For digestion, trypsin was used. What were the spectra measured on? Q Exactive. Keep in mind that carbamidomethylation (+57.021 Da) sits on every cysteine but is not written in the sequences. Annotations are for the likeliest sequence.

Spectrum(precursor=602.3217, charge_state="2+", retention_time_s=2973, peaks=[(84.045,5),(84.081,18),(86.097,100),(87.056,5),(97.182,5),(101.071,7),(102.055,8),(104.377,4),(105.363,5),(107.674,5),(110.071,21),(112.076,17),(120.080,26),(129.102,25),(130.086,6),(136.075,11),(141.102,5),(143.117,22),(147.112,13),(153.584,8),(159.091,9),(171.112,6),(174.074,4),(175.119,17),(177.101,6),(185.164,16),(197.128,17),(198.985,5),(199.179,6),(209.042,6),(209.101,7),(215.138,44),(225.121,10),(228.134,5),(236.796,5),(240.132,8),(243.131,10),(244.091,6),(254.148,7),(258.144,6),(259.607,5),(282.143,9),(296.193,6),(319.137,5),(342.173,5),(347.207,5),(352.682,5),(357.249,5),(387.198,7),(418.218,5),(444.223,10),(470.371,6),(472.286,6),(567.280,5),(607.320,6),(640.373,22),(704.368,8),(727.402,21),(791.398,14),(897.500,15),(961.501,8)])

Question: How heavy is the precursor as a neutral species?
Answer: 1202.629 Da, where the mass equals 2 times (m/z − 1.00728).

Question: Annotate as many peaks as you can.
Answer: 86.097 Imm-L/I, 102.055 a1, 175.119 y1, 215.138 a2, 225.121 b2-H2O, 240.132 internal-GIS-H2O, 243.131 b2, 258.144 internal-GIS, 282.143 b3-H2O, 352.682 y6++, 387.198 y7-H2O++, 472.286 y4-CH4SO, 607.320 y5, 640.373 y6-CH4SO, 704.368 y6, 727.402 y7-CH4SO, 791.398 y7, 897.500 y9-CH4SO, 961.501 y9

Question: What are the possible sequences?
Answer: EIGISPATLM(ox)R
Confidence: 99%
Competing matches: none found

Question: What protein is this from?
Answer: Helix-turn-helix domain protein (NITMOv2_2937, A0A0K2GFG3), residues 28 to 38.

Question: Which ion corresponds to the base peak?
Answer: m/z 86.097 is assigned as Imm-L/I, that is, the immonium ion of leucine or isoleucine.